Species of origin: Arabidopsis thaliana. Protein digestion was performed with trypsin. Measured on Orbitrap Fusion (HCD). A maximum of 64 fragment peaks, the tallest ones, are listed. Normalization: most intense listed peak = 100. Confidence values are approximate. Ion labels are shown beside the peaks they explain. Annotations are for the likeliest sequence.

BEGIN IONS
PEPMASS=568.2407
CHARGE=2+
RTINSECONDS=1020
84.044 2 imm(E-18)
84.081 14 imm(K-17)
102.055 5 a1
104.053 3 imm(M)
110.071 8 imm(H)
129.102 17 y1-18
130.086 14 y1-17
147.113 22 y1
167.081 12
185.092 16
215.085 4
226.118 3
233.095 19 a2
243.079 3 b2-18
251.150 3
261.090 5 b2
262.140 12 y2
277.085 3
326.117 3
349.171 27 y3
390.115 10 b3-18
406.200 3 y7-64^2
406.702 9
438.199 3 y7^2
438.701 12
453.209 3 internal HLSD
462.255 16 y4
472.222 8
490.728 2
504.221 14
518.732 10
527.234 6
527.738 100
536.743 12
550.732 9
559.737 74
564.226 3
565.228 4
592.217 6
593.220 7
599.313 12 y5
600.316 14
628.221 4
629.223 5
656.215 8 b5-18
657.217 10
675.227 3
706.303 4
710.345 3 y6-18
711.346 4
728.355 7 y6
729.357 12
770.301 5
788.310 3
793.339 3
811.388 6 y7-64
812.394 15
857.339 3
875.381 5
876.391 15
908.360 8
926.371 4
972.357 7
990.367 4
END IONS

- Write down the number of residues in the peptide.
  Its length is 9 residues.

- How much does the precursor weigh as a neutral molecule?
  A neutral mass of 1134.467 Da follows from (m/z − 1.00728) × 2.

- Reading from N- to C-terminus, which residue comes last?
  That is lysine (K).

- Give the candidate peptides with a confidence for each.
  EMM[Oxidation]EHLSDK, very high

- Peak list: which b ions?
  b2.

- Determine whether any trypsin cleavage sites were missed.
  The peptide contains none.

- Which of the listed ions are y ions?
  y1, y2, y3, y4, y5, y6 and y7.

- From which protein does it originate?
  DEAD-box ATP-dependent RNA helicase 35 (RH35, Q9LU46), residues 80 to 88.